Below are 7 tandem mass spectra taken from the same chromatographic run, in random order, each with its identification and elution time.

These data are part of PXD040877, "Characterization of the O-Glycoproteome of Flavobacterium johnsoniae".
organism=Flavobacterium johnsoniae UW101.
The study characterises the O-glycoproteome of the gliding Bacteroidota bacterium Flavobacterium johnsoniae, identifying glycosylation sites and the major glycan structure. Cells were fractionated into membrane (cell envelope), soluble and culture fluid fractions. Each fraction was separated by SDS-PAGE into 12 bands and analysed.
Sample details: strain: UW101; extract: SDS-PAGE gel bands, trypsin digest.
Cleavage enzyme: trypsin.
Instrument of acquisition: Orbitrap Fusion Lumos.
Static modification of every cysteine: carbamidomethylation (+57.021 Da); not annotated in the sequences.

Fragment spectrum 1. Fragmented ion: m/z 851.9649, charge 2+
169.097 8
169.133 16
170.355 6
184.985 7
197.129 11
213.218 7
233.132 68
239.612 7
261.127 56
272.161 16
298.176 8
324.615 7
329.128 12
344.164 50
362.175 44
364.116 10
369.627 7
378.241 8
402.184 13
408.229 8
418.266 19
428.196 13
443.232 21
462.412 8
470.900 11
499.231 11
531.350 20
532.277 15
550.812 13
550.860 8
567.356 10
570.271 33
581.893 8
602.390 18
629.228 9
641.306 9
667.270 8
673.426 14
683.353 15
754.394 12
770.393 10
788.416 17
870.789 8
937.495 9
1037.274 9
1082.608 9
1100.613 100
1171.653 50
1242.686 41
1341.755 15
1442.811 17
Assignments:
418.266  y4
531.350  y5 +I
602.390  y6 +A
673.426  y7 +A
1100.613  y11
550.812  y11²⁺
1171.653  y12 +A
1242.686  y13 +A
1341.755  y14 +V
1442.811  y15 +T
261.127  b2 +M[Oxidation]I
362.175  b3 +T
532.277  b5 +VA
378.241  y8-NH3²⁺
1082.608  y11-H2O
197.129  b2-CH4SO
298.176  b3-CH4SO
344.164  b3-H2O
443.232  b4-H2O
233.132  a2
169.097  AP internal
272.161  TVA internal
329.128  PAC internal
402.184  ACVA internal
428.196  PACV internal
499.231  PACVA internal
570.271  PACVAA internal
First choice: M[Oxidation]ITVAAPACVAAIGTIK
Probability correct: 0.99
RT: 38.4 min

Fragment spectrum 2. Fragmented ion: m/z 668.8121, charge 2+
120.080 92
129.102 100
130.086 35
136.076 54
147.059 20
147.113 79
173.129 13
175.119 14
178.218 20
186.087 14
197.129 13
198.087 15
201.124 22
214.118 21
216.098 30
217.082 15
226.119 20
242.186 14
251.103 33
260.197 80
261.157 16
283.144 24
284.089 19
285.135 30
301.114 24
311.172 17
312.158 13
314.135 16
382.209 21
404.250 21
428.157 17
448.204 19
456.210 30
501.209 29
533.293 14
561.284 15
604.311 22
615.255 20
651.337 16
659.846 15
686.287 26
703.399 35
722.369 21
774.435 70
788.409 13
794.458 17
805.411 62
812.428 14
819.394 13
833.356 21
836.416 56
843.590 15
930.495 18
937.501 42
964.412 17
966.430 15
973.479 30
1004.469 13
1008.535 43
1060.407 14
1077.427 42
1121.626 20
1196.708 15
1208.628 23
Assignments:
147.113  y1 +K
260.197  y2 +L
651.337  y5 +FED
722.369  y6 +A
836.416  y7 +N
973.479  y8 +H
217.082  b2 +TD
501.209  b4 +FH
615.255  b5 +N
686.287  b6 +A
833.356  b7 +F
1077.427  b9 +ED
129.102  y1-H2O
130.086  y1-NH3
242.186  y2-H2O
819.394  y7-NH3
1060.407  b9-NH3
120.080  imm(F)
First choice: TDFHNAFEDLK
Probability correct: 0.99
RT: 31.3 min

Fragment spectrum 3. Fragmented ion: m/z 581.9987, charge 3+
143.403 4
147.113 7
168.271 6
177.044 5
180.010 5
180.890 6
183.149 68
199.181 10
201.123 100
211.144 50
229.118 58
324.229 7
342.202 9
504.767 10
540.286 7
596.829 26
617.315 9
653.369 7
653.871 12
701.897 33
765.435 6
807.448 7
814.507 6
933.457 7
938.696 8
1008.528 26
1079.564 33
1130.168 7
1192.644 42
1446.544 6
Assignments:
147.113  y1 +K
807.448  y6
1008.528  y8 +SN
504.767  y8²⁺
1079.564  y9 +A
540.286  y9²⁺
1192.644  y10 +I
596.829  y10²⁺
653.369  y11²⁺ +I
701.897  y12²⁺ +P
229.118  b2 +DI
342.202  b3 +I
201.123  a2
183.149  IP-CO internal
211.144  IP internal
324.229  IIP internal
First choice: DIIPIIASNTHFFKK
Probability correct: 0.99
RT: 37.5 min

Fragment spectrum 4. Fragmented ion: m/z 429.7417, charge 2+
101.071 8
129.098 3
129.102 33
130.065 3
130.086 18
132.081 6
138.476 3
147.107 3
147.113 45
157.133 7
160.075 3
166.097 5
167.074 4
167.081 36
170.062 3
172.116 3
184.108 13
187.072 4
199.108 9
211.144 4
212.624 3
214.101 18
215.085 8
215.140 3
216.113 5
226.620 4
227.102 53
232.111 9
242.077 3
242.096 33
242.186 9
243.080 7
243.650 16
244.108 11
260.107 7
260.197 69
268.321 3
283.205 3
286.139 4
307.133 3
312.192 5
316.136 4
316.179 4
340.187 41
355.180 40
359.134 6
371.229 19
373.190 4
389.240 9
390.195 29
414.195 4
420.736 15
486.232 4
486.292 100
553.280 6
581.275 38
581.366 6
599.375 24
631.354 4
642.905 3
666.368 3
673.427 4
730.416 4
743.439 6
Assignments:
147.113  y1 +K
260.197  y2 +I
389.240  y3 +E
486.292  y4 +P
243.650  y4²⁺
599.375  y5 +L
730.416  y6 +M
260.107  b2 +QM
373.190  b3 +L
129.102  y1-H2O
130.086  y1-NH3
242.186  y2-H2O
371.229  y3-H2O
581.366  y5-H2O
242.096  b2-H2O
243.080  b2-NH3
355.180  b3-H2O
581.275  b5-H2O
101.071  a1
232.111  a2
420.736  p-H2O²⁺
199.108  PE-CO internal
211.144  LP internal
227.102  PE internal
340.187  LPE internal
First choice: QMLPEIK
Probability correct: 0.99
RT: 28.8 min

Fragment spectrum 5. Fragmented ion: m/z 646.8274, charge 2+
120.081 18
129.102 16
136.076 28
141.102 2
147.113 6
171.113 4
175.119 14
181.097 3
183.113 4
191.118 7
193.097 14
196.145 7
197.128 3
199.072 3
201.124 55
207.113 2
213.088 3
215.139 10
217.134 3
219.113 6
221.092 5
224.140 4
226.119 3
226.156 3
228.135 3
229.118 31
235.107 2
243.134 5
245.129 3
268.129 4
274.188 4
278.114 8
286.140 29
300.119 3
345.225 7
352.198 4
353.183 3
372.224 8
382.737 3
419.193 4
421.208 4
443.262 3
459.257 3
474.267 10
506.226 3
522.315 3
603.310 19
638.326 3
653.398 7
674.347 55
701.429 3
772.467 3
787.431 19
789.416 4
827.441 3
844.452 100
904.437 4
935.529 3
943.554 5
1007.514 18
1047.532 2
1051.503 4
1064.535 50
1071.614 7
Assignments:
175.119  y1 +R
274.188  y2 +V
345.225  y3 +A
474.267  y4 +E
603.310  y5 +E
674.347  y6 +A
787.431  y7 +L
844.452  y8 +G
1007.514  y9 +Y
1064.535  y10 +G
229.118  b2 +DL
286.140  b3 +G
506.226  b5 +YG
268.129  b3-H2O
201.124  a2
171.113  LG internal
193.097  GY-CO internal
221.092  GY internal
278.114  GYG internal
136.076  imm(Y)
First choice: DLGYGLAEEAVR
Probability correct: 0.99
RT: 36.7 min

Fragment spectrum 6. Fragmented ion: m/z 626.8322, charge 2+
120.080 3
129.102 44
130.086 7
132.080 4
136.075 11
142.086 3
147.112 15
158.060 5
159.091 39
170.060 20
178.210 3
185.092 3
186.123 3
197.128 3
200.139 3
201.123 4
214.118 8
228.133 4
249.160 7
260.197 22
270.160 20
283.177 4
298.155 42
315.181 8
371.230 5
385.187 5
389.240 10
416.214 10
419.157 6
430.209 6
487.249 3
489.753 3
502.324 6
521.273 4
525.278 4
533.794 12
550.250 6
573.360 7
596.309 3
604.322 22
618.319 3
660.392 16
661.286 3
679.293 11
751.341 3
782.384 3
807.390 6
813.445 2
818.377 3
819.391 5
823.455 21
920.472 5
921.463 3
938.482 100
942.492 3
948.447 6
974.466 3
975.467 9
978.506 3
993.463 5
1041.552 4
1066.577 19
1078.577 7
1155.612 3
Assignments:
147.112  y1 +K
260.197  y2 +L
389.240  y3 +E
502.324  y4 +L
573.360  y5 +A
660.392  y6 +S
823.455  y7 +Y
938.482  y8 +D
1066.577  y9 +K
533.794  y9²⁺
315.181  b2 +WK
430.209  b3 +D
751.341  b6 +YSA
993.463  b8 +LE
129.102  y1-H2O
130.086  y1-NH3
371.230  y3-H2O
920.472  y8-H2O
921.463  y8-NH3
525.278  y9-NH3²⁺
298.155  b2-NH3
618.319  p-NH3²⁺
136.075  imm(Y)
159.091  imm(W)
First choice: WKDYSALELK
Probability correct: 0.99
RT: 29.9 min

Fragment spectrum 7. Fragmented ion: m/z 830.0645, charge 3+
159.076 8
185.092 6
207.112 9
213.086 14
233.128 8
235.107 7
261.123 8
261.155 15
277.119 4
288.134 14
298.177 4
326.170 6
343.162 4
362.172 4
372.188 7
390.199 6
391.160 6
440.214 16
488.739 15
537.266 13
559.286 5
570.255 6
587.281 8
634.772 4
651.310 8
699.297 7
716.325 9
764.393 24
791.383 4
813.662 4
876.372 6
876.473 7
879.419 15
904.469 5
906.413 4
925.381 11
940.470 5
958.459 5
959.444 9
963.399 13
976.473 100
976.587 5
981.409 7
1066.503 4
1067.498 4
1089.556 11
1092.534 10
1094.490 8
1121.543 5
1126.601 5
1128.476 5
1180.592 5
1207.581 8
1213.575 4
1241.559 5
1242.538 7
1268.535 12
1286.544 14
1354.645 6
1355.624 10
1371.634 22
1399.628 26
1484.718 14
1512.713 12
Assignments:
261.155  y2 +NK
390.199  y3 +E
537.266  y4 +F
651.310  y5 +N
764.393  y6 +L
879.419  y7 +D
440.214  y7²⁺
976.473  y8 +P
488.739  y8²⁺
1089.556  y9 +I
940.470  y15²⁺
159.076  b2 +AS
925.381  b8
1286.544  b11 +PYT
1399.628  b12 +L
1512.713  b13 +I
372.188  y3-H2O
958.459  y8-H2O
959.444  y8-NH3
288.134  b3-H2O
1268.535  b11-H2O
634.772  b11-H2O²⁺
1371.634  a12
1484.718  a13
185.092  PD-CO internal
207.112  SF-CO internal
213.086  PD internal
233.128  PY-CO internal
235.107  SF internal
261.123  PY internal
277.119  FE internal
326.170  IPD internal
343.162  DLN internal
362.172  PYT internal
391.160  NFE internal
587.281  PDLNF internal
716.325  PDLNFE internal
First choice: ASFSTDCRPYTLIPDLNFENK
Probability correct: 0.99
RT: 40.9 min